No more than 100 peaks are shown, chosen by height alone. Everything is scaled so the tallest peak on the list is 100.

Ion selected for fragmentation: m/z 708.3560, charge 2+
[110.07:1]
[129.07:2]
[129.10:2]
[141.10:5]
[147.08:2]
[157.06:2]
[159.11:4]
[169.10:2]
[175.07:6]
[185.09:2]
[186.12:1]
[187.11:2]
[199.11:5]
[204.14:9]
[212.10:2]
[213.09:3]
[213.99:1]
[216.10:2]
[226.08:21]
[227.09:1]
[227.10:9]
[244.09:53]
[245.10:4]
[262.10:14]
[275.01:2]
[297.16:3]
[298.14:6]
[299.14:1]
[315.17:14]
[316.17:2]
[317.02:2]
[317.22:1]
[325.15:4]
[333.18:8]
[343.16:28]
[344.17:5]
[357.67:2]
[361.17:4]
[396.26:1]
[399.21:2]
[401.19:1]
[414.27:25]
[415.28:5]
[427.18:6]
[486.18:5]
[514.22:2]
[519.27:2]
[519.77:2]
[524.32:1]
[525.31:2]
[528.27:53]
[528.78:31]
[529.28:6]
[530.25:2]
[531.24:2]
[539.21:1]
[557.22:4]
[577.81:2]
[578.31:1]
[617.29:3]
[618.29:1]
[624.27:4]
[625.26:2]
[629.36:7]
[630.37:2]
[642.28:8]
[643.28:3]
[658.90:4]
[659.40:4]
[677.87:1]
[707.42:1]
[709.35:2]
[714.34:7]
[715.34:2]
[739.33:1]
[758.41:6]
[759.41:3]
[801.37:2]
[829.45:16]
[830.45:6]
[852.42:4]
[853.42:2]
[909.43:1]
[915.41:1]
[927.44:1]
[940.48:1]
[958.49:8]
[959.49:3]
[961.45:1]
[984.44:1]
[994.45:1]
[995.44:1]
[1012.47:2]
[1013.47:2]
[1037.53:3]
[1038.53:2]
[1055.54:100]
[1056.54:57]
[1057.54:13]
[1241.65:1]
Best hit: SSSVPEAESQPIGK
Probability: 99%
Next best: none close
Molecular formula: C59H98N16O24; Mass error: +2.4 ppm; Explained intensity: 79%; Backbone bonds with an ion: 10 of 13; Protein: Protein cordon-bleu (COBL, O75128); Taxon: Homo sapiens; Neutral mass: 1414.697 Da; Order not shown by the fragments: S9-Q10, G13-K14
Interpreted peaks:
204.14	y2
317.22	y3
414.27	y4
629.36	y6
758.41	y7
829.45	y8
958.49	y9
1055.54	y10
528.27	y10^2+
577.81	y11^2+
1241.65	y12
175.07	b2
262.10	b3
361.17	b4
129.10	y1-H2O
186.12	y2-H2O
187.11	y2-NH3
396.26	y4-H2O
525.31	y5-NH3
940.48	y9-H2O
1037.53	y10-H2O
519.27	y10-H2O^2+
157.06	b2-H2O
244.09	b3-H2O
343.16	b4-H2O
984.44	b10-H2O
147.08	a2
333.18	a4
199.11	internal-PE-CO
216.10	internal-SQ
227.10	internal-PE
298.14	internal-PEA
427.18	internal-PEAE
514.22	internal-PEAES
642.28	internal-PEAESQ
245.10	b3-H2O M+1
344.17	b4-H2O M+1
415.28	y4 M+1
519.77	y10-H2O^2+ M+1
528.78	y10^2+ M+1
529.28	y10^2+ M+2
578.31	y11^2+ M+1
630.37	y6 M+1
643.28	internal-PEAESQ M+1
759.41	y7 M+1
830.45	y8 M+1
959.49	y9 M+1
1038.53	y10-H2O M+1
1056.54	y10 M+1
1057.54	y10 M+2

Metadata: The sample was prepared from Homo sapiens. Fragmentation: HCD.